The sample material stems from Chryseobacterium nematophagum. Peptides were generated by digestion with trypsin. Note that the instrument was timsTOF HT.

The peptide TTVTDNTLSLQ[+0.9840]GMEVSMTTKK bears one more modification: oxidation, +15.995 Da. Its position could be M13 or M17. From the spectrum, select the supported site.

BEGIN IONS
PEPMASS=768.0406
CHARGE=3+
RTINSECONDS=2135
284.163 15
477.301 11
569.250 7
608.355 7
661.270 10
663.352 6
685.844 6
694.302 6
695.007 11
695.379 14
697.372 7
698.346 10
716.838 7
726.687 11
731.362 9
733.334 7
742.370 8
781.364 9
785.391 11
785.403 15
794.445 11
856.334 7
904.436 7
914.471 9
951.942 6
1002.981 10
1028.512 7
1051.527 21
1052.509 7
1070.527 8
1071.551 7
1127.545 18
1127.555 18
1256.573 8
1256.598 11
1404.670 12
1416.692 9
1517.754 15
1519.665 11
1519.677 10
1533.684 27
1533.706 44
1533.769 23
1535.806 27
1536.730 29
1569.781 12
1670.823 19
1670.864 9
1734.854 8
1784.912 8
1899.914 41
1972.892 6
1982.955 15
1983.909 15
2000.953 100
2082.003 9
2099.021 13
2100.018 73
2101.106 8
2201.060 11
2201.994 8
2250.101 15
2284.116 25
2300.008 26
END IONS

Position of the modification: M13. Written out: TTVTDNTLSLQ[+0.9840]GM[+15.9949]EVSMTTKK. Putting the modification on M13 matches y5 at 608.355, y6 at 695.379 and y7 at 794.445; putting it on M17 does not.

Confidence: near certain, 98%
Annotation:
* 284.163 = b3-H2O
* 477.301 = y4
* 608.355 = y5
* 695.379 = y6
* 733.334 = b7
* 785.403 = y14^2
* 794.445 = y7
* 1028.512 = b10-H2O
* 1052.509 = y9-H2O
* 1070.527 = y9
* 1127.545 = y10
* 1256.598 = y11
* 1569.781 = y14
* 1670.823 = y15
* 1784.912 = y16
* 1899.914 = y17
* 1982.955 = y18-H2O
* 1983.909 = y18-NH3
* 2000.953 = y18
* 2082.003 = y19-H2O
* 2100.018 = y19
* 2201.060 = y20